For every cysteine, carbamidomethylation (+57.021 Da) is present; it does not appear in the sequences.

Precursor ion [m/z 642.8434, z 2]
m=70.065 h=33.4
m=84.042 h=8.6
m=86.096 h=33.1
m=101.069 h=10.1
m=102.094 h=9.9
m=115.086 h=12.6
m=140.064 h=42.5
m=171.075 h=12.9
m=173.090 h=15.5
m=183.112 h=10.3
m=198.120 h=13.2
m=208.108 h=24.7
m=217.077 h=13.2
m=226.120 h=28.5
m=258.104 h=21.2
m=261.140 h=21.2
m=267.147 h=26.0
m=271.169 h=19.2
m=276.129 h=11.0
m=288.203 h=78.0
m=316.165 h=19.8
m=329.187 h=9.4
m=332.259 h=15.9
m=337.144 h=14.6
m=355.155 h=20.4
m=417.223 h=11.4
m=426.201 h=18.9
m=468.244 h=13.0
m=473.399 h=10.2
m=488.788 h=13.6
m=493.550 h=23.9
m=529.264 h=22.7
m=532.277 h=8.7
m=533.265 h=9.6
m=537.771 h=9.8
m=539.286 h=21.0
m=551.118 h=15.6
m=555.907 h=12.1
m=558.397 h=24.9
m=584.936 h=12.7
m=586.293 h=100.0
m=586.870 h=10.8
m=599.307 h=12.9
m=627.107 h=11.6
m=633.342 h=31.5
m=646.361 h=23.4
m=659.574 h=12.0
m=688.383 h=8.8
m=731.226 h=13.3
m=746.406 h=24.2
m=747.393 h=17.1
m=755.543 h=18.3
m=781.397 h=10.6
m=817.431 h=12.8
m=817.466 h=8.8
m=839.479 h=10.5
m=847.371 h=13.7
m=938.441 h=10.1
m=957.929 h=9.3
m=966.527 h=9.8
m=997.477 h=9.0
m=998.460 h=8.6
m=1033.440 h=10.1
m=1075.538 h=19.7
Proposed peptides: {"LPQEATIEDLR": "very high"}
Intensity explained: 34% | Backbone bonds with an ion: 6 of 10 | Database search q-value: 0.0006 | Neutral mass: 1283.672 Da | Order taken from the database: Q3-E4, T6-I7, E8-D9, L10-R11
Peak labels:
m=70.065 h=33.4 <imm(P)>
m=84.042 h=8.6 <unassigned>
m=86.096 h=33.1 <imm(L/I)>
m=101.069 h=10.1 <imm(Q)>
m=102.094 h=9.9 <unassigned>
m=115.086 h=12.6 <unassigned>
m=140.064 h=42.5 <unassigned>
m=171.075 h=12.9 <unassigned>
m=173.090 h=15.5 <unassigned>
m=183.112 h=10.3 <unassigned>
m=198.120 h=13.2 <unassigned>
m=208.108 h=24.7 <unassigned>
m=217.077 h=13.2 <unassigned>
m=226.120 h=28.5 <unassigned>
m=258.104 h=21.2 <unassigned>
m=261.140 h=21.2 <unassigned>
m=267.147 h=26.0 <unassigned>
m=271.169 h=19.2 <unassigned>
m=276.129 h=11.0 <unassigned>
m=288.203 h=78.0 <y2>
m=316.165 h=19.8 <unassigned>
m=329.187 h=9.4 <unassigned>
m=332.259 h=15.9 <unassigned>
m=337.144 h=14.6 <unassigned>
m=355.155 h=20.4 <unassigned>
m=417.223 h=11.4 <unassigned>
m=426.201 h=18.9 <internal PQEA>
m=468.244 h=13.0 <b4>
m=473.399 h=10.2 <unassigned>
m=488.788 h=13.6 <unassigned>
m=493.550 h=23.9 <unassigned>
m=529.264 h=22.7 <y9-NH3^2>
m=532.277 h=8.7 <y4>
m=533.265 h=9.6 <unassigned>
m=537.771 h=9.8 <y9^2>
m=539.286 h=21.0 <b5>
m=551.118 h=15.6 <unassigned>
m=555.907 h=12.1 <unassigned>
m=558.397 h=24.9 <unassigned>
m=584.936 h=12.7 <unassigned>
m=586.293 h=100.0 <y10^2>
m=586.870 h=10.8 <unassigned>
m=599.307 h=12.9 <unassigned>
m=627.107 h=11.6 <unassigned>
m=633.342 h=31.5 <unassigned>
m=646.361 h=23.4 <unassigned>
m=659.574 h=12.0 <unassigned>
m=688.383 h=8.8 <unassigned>
m=731.226 h=13.3 <unassigned>
m=746.406 h=24.2 <y6>
m=747.393 h=17.1 <unassigned>
m=755.543 h=18.3 <unassigned>
m=781.397 h=10.6 <unassigned>
m=817.431 h=12.8 <y7>
m=817.466 h=8.8 <unassigned>
m=839.479 h=10.5 <unassigned>
m=847.371 h=13.7 <unassigned>
m=938.441 h=10.1 <unassigned>
m=957.929 h=9.3 <unassigned>
m=966.527 h=9.8 <unassigned>
m=997.477 h=9.0 <b9>
m=998.460 h=8.6 <unassigned>
m=1033.440 h=10.1 <unassigned>
m=1075.538 h=19.7 <unassigned>

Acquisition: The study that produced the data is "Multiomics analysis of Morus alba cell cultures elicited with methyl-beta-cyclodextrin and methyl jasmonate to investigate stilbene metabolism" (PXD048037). Sample origin: Morus alba. Proteins were proteolysed with trypsin. Precursors were fragmented using CID; instrument: 6550 iFunnel Q-TOF LC/MS.